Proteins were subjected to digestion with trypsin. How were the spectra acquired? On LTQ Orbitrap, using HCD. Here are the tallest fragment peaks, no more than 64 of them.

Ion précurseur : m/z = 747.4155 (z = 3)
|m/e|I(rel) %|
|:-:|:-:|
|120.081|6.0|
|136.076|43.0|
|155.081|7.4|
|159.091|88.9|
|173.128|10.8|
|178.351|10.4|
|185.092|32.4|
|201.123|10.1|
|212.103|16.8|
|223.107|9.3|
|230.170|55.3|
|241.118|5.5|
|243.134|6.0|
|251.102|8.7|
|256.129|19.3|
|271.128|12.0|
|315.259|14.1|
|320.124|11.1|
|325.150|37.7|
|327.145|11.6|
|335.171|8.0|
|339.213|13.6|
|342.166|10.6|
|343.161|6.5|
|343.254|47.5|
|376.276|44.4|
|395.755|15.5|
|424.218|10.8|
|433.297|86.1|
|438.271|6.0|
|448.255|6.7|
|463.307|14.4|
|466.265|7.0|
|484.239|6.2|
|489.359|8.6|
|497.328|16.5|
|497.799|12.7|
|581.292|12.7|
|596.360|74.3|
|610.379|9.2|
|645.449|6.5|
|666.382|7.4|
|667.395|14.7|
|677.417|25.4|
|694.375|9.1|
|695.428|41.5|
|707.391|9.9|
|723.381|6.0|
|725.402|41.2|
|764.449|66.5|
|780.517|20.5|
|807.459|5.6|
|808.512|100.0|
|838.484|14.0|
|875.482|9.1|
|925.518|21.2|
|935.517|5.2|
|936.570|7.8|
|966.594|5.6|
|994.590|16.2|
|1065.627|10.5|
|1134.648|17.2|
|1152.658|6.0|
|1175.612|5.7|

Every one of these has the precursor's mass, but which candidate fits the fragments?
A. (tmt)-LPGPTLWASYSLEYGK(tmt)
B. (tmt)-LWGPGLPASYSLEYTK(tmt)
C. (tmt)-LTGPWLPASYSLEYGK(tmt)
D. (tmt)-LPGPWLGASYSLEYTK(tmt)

The peptide is (tmt)-LPGPTLWASYSLEYGK(tmt) (A). Ion matches (b and y): 14 for A, 3 for B, 11 for C and 3 for D.

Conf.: secure, 99%
Identified fragments: b6 (808.51), immonium W (159.09), y2 (433.30), y3 (596.36), intact tag (230.17), b1 (343.25), y1 (376.28), immonium Y (136.08), b5 (695.43), y4 (725.40), b5-H2O (677.42), y6 (925.52), a6 (780.52), GPT internal (256.13), b9-H2O (1134.65), b3 (497.33), b7 (994.59), a1 (315.26), y5 (838.48), SL-CO internal (173.13), b8 (1065.63), SL internal (201.12), y4-H2O (707.39), SY-CO internal (223.11), SY internal (251.10), PG internal (155.08), PGPTL internal (466.27), LE internal (243.13), b9 (1152.66), y8 (1175.61), a7 (966.59)